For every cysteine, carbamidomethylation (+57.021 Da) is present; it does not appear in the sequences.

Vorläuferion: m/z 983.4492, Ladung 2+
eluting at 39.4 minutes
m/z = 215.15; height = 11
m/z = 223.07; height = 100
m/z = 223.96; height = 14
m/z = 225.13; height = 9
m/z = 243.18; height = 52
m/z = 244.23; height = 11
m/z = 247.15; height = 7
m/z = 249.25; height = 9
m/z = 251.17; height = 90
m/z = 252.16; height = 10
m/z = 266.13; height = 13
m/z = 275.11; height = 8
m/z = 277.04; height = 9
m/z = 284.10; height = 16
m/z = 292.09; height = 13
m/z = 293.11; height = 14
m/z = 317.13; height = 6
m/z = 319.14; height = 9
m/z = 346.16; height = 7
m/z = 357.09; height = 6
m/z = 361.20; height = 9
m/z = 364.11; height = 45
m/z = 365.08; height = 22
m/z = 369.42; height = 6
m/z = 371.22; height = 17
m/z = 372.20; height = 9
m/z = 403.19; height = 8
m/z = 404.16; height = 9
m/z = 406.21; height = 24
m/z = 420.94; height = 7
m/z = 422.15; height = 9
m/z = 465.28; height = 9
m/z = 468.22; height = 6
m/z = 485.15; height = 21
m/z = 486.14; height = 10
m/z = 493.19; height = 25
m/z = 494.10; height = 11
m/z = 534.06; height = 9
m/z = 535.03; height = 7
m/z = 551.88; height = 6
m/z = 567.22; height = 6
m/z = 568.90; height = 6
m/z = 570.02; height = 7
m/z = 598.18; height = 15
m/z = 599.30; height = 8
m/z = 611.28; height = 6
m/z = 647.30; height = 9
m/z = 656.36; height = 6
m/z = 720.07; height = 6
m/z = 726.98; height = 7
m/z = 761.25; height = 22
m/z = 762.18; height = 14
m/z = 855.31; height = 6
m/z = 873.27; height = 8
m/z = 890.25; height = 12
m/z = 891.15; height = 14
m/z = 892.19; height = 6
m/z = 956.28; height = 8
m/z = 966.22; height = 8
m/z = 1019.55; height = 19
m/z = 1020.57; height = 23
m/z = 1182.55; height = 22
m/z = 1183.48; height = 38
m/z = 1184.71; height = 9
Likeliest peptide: SYLEYQYEEYLNSHK
P(correct): 99%
Alternatives: none found
Molecular formula: C90H124N20O30; Monoisotopic mass: 1964.8792 Da; Precursor mass error: +2.4 ppm; Matched intensity: 48%; Backbone bonds with an ion: 12 of 14; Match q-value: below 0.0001; Protein match: Penicillin-binding protein H (pbpH, Q796K8); Location: 296-310; Order not shown by the fragments: S1-Y2, H14-K15
Fragment annotation: a2 = 223.07 | b2 = 251.17 | b3 = 364.11 | b4 = 493.19 | y6 = 761.25 | y9 = 1182.55 | y4 = 485.15 | y8 = 1019.55 | y3 = 371.22 | y2 = 284.10 | y5 = 598.18 | y2-H2O = 266.13 | y7 = 890.25 | b4 13C = 494.10 | a4 = 465.28 | y7-NH3 = 873.27 | b3-H2O = 346.16 | y4-NH3 = 468.22 | b5 = 656.36

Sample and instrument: The sample was sourced from Bacillus subtilis subsp. subtilis NCIB 3610 = ATCC 6051 = DSM 10. Experimental condition: strain: NCIB 3610; material: pellicle biofilm cells; time: 32 h. Digestion protease: trypsin. Frag. method: HCD. Low-resolution MS/MS; allow 0.5 m/z on fragment masses.